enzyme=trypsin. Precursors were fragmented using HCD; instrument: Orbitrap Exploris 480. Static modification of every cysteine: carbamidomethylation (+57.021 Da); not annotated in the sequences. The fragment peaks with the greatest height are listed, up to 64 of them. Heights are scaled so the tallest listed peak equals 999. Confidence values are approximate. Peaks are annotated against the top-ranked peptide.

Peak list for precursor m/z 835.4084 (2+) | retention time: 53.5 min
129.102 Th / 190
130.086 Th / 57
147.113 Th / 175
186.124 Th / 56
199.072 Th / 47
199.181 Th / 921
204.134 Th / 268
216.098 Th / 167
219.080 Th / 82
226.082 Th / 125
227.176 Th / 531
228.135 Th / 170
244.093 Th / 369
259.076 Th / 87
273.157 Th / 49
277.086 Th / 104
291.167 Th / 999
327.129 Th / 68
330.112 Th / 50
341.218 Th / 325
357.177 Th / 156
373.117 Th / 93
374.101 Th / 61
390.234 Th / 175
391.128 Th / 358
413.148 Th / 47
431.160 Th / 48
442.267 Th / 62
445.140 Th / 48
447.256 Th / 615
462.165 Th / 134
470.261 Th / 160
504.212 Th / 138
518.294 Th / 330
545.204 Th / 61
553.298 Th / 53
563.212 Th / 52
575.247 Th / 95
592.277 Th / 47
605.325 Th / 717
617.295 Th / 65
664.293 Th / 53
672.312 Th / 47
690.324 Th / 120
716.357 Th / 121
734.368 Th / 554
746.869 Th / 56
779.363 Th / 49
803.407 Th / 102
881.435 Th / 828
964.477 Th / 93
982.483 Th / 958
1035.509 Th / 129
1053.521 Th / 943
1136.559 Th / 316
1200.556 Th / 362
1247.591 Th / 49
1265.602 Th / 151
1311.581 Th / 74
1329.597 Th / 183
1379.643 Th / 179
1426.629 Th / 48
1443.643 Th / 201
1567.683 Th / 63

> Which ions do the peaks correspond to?
147.11  y1 +K
204.13  y2 +G
291.17  y3 +S
390.23  y4 +V
447.26  y5 +G
518.29  y6 +A
605.33  y7 +S
734.37  y8 +E
881.44  y9 +F
982.48  y10 +T
1053.52  y11 +A
1200.56  y12 +M[+15.9949]
1329.60  y13 +E
1443.64  y14 +N
227.18  b2 +IL
341.22  b3 +N
470.26  b4 +E
617.30  b5 +M[+15.9949]
1379.64  b13
129.10  y1-H2O
130.09  y1-NH3
186.12  y2-H2O
273.16  y3-H2O
716.36  y8-H2O
964.48  y10-H2O
1035.51  y11-H2O
1136.56  y12-CH4SO
1265.60  y13-CH4SO
1311.58  y13-H2O
553.30  b5-CH4SO
199.18  a2
442.27  a4
803.41  precursor-CH4SO²⁺
216.10  internal SAG
219.08  internal M[+15.9949]A
226.08  internal NE-H2O
228.14  internal LN
244.09  internal NE
259.08  internal EM[+15.9949]-H2O
277.09  internal EM[+15.9949]
357.18  internal LNE
373.12  internal NEM[+15.9949]-H2O
391.13  internal NEM[+15.9949]
462.17  internal NEM[+15.9949]A
504.21  internal LNEM[+15.9949]

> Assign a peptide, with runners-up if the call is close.
- ILNEM[+15.9949]ATFESAGVSGK (confidence 0.99)

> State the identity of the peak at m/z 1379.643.
The peak at m/z 1379.643 is assigned to b13, which represents the first 13 residues (ILNEMATFESAGV), charge 1+.

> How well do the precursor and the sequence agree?
Taking 835.4087 as the calculated m/z, the error equals -0.4 ppm.

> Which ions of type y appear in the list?
y1, y2, y3, y4, y5, y6, y7, y8, y9, y10, y11, y12, y13 and y14.